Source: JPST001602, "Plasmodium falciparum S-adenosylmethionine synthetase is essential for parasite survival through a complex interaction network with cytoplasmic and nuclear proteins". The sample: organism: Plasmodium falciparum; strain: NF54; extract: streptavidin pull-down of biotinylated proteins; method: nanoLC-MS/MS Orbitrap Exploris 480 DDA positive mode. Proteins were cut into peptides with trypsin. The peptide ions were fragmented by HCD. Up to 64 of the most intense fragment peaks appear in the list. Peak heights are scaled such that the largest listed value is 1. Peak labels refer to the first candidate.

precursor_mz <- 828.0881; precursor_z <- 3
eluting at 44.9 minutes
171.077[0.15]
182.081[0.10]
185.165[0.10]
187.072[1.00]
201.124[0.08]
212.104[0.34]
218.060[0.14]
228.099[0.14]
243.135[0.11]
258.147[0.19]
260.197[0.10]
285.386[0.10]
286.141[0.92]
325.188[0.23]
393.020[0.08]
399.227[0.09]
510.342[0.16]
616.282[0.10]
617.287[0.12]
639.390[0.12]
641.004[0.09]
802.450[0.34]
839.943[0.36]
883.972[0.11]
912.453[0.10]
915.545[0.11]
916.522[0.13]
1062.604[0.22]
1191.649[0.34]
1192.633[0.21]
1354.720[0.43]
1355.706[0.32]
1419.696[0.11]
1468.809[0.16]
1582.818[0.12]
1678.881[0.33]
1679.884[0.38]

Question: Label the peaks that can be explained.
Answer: 187.07 -> b2 | 286.14 -> b3 | 1354.72 -> y10 | 1679.88 -> y13 isotope | 839.94 -> y13++ | 212.10 -> internal PN | 802.45 -> y6 | 1191.65 -> y9 | 1678.88 -> y13 | 325.19 -> internal PNL | 1062.60 -> y8 | 258.15 -> a3 | 510.34 -> y4 | 218.06 -> internal GC(+57.02) | 639.39 -> y5 | 915.55 -> y7 | 260.20 -> y2 | 616.28 -> b6 | 399.23 -> b4

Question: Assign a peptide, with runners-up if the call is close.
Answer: GEVLGC(+57.02)TSPNLYEFLYEHIIK
Conf.: 99%
Competing matches: nothing close

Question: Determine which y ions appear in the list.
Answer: y2, y4, y5, y6, y7, y8, y9, y10 and y13.

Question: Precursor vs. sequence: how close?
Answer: The computed m/z is 828.0823; the error is therefore +7.0 ppm.